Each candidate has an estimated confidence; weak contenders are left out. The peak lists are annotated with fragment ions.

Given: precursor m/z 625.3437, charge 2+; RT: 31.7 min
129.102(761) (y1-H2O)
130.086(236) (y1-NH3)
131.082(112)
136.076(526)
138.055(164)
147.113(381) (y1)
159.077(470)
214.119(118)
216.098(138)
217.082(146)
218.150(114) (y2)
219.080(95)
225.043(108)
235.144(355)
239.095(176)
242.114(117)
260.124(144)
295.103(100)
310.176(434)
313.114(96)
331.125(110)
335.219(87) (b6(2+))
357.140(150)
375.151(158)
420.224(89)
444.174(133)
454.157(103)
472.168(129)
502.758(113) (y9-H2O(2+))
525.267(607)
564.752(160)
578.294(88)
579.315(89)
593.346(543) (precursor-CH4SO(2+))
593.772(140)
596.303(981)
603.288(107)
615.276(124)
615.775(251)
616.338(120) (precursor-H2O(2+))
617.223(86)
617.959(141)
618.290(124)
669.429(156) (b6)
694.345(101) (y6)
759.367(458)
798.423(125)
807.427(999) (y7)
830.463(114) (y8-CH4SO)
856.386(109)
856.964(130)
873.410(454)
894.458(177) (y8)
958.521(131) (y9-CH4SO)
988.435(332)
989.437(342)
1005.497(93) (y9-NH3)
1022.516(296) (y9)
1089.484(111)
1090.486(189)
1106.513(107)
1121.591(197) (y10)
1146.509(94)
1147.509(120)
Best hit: KVQSIIM[Oxidation]SEAK
Estimated probability: 99%
Modifications: oxidation on M7 | Chemical formula: C53H96N14O18S | Error: -1.5 ppm | Bond coverage: 8 of 10 | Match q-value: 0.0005
Apparently also in the isolation window: TGTDNYASQYK [z=2] - b2 159.077, b3 260.124, y2 310.176, b4 375.151, y4 525.267, y5 596.303, y6 759.367, y7 873.410, y8 988.435, y9 1089.484, y10 1146.509

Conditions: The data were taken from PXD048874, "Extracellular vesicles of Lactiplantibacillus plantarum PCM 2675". Recorded for this sample: organism: Lactiplantibacillus plantarum; strain: PCM 2675; material: extracellular vesicles; medium: MRS agar. The peptides result from digestion with trypsin. Spectrometer: Q Exactive HF.